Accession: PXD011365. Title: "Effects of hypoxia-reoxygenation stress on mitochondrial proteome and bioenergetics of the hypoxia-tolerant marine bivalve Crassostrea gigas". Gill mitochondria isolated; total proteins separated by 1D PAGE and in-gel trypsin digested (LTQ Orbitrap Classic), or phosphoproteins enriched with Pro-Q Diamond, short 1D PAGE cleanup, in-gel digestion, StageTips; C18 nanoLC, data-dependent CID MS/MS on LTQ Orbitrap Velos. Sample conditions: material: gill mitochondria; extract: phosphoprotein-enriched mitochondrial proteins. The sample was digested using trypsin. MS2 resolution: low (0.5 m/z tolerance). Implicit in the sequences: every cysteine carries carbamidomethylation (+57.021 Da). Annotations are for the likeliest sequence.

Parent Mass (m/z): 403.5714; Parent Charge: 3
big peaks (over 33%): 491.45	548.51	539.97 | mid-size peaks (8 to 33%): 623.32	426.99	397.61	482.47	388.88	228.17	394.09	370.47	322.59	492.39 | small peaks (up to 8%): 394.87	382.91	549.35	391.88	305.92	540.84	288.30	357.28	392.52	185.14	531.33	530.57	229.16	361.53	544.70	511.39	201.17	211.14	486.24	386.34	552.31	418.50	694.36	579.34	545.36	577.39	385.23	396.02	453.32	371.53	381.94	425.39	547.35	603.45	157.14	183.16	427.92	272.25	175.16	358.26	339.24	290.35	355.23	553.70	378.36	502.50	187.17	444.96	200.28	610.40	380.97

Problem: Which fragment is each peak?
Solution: 370.47 = y6^2+ | 426.99 = y7^2+ | 491.45 = y8^2+ | 548.51 = y9^2+ | 228.17 = b2 | 357.28 = b3 | 482.47 = y8-H2O^2+ | 397.61 = parent-H2O^3+ | 358.26 = b3 M+1

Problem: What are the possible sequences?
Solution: INELEPLKPR
Certainty: 99%
Other possibilities: none found

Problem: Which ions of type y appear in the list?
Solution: y6, y7, y8 and y9.

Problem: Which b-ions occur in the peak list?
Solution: b2 and b3.

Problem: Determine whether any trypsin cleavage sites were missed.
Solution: It has none.